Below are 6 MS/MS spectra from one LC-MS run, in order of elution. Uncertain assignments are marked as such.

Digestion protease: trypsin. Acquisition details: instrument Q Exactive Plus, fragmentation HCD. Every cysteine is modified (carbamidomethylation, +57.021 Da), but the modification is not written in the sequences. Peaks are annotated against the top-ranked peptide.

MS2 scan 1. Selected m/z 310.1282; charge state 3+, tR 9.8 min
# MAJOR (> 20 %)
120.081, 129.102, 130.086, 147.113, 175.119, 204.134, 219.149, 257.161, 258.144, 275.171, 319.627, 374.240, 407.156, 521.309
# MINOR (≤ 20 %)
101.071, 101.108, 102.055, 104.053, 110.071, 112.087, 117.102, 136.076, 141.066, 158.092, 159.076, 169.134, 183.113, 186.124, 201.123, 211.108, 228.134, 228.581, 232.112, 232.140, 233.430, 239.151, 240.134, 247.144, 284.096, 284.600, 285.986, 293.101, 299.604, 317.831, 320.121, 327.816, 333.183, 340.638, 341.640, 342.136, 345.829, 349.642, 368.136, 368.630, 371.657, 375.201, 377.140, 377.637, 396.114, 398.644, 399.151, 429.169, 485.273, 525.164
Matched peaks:
y1: 175.119
y2: 232.140
Imm-R-NH3: 112.087
Imm-E: 102.055
y6^2+: 371.657
a2: 159.076
y7^2+: 429.169
y1-NH3: 158.092
y3: 333.183
Candidate peptides:
  ADLEETGR plus a calcium ion in place of two protons (+37.947 Da), site not determined (low, 40%)
Neutral mass: 927.363 Da

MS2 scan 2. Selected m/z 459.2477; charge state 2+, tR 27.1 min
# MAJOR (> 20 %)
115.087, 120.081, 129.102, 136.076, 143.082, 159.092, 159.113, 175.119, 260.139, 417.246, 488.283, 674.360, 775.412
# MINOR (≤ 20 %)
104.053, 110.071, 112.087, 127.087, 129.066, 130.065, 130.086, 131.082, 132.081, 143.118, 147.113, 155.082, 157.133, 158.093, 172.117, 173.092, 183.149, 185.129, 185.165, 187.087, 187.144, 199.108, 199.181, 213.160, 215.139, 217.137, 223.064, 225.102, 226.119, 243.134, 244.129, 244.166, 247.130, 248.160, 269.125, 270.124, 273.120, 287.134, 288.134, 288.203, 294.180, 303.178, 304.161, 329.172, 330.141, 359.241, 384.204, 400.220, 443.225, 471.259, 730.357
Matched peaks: nothing assigned
Candidate peptides: not identified
Neutral mass: 916.481 Da

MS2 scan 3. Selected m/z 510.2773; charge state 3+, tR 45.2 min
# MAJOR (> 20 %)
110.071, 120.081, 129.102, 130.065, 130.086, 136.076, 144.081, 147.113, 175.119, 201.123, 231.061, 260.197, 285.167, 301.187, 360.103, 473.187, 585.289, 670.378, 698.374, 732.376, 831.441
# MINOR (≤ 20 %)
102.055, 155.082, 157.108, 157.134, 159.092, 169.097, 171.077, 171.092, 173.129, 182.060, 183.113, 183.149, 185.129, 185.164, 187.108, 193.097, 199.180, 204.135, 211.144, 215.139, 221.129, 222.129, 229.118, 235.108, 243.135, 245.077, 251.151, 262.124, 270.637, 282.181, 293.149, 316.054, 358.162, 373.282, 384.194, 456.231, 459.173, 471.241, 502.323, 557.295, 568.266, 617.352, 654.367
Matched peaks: nothing assigned
Candidate peptides: no reliable match
Neutral mass: 1527.810 Da

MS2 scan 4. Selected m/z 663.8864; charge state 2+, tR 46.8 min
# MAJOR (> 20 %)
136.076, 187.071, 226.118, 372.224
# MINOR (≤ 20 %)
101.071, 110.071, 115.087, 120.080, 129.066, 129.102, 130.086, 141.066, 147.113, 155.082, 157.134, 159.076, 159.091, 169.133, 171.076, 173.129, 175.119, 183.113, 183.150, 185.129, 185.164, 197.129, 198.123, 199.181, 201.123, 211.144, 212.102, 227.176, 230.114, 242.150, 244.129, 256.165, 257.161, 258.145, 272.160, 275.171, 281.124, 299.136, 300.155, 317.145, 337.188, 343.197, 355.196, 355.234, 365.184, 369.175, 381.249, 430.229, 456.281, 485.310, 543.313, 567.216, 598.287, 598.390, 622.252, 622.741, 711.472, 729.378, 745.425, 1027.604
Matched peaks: nothing assigned
Candidate peptides: not identified
Neutral mass: 1325.758 Da

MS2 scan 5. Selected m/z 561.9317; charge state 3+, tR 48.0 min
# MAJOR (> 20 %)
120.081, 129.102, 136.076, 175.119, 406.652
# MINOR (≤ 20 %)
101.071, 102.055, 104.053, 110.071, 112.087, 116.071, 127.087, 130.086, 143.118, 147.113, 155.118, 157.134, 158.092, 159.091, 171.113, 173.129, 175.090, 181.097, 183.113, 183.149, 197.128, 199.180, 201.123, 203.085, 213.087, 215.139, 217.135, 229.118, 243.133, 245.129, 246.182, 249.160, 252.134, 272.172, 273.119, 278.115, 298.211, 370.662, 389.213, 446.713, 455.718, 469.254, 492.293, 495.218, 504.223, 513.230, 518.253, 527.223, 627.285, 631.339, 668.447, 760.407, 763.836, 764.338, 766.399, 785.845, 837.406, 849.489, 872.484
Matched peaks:
y1: 175.119
b2: 201.123
a2: 173.129
Imm-E: 102.055
Imm-Q: 101.071
b2-H2O: 183.113
y1-NH3: 158.092
y5: 631.339
y8^2+: 513.230
y4: 518.253
Imm-R-NH3: 112.087
y3: 389.213
y2-NH3: 273.119
y7: 872.484
y8-H2O^2+: 504.223
y10^2+: 627.285
y13^2+: 785.845
Candidate peptides:
  LSTEVEDLQLEVDR with a calcium ion in place of two protons (+37.947 Da); the site is not settled (fairly high, 90%)
Neutral mass: 1682.773 Da

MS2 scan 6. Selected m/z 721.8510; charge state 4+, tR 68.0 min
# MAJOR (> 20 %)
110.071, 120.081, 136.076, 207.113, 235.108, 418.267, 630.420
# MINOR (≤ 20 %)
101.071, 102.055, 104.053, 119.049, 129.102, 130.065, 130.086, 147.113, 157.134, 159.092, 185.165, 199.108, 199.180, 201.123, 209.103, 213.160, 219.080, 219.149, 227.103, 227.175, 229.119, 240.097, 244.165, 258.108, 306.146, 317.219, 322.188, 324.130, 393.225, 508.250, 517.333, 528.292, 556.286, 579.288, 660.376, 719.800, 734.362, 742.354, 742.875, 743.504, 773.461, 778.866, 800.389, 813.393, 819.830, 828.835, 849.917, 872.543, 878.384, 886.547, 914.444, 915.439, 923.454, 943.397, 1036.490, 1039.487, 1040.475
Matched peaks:
Imm-Y: 136.076
Imm-F: 120.081
b2: 235.108
a2: 207.113
Imm-H: 110.071
y4: 418.267
y6: 630.420
y1-H2O: 129.102
y1: 147.113
b8: 813.393
b3: 306.146
y1-NH3: 130.086
y5: 517.333
Imm-E: 102.055
b13^2+: 719.800
b15-H2O^2+: 819.830
y3: 317.219
b7: 742.354
y14^2+: 800.389
y7: 743.504
Imm-Q: 101.071
int(LV): 213.160
int(LV-CO): 185.165
int(AIH): 322.188
y16^2+: 923.454
b15^2+: 828.835
y8: 872.543
int(HAD): 324.130
y15^2+: 849.917
int(PE-CO): 199.108
b16^2+: 878.384
Imm-M: 104.053
int(AAIH): 393.225
b10: 1039.487
int(HA): 209.103
a5: 528.292
b5: 556.286
int(EQ-H2O): 240.097
int(VE): 229.119
int(IL): 227.175
int(PE): 227.103
y4-NH3^2+: 201.123
y16-H2O^2+: 914.444
y18^2+: 1036.490
int(MS): 219.080
int(IL-CO): 199.180
int(EQ): 258.108
Candidate peptides:
  YAAIHADAPEFVDMSVEQEILVTGIK with a calcium ion in place of two protons (+37.947 Da); the site is not settled (fairly high, 90%)
Neutral mass: 2883.375 Da